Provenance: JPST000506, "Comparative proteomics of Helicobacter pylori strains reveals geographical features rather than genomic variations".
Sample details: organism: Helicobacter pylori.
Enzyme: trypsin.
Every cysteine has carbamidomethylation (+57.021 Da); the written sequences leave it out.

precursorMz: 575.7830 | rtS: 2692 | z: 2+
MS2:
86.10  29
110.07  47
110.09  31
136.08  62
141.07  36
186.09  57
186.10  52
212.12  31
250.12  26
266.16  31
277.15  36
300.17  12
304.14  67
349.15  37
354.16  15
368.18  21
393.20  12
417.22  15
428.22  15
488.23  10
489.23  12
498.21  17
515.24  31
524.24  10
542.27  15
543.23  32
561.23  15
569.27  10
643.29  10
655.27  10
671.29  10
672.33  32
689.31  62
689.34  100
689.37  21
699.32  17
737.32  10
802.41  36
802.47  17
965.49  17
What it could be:
1) ANYIFNSGHK, 99%
Chemical formula: C52H75N15O15; Calculated mass: 1149.5567 Da; Share of listed intensity explained: 30%; Backbone bonds with an ion: 5 of 9; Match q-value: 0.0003; Observed mass: 1149.551 Da; Order taken from the database: A1-N2, S7-K10
Peaks accounted for:
m/z 428.22: y4+
m/z 542.27: y5+
m/z 689.34: y6+
m/z 802.41: y7+
m/z 965.49: y8+
m/z 186.09: b2+
m/z 349.15: b3+
m/z 393.20: y7-NH3++
m/z 110.07: immonium H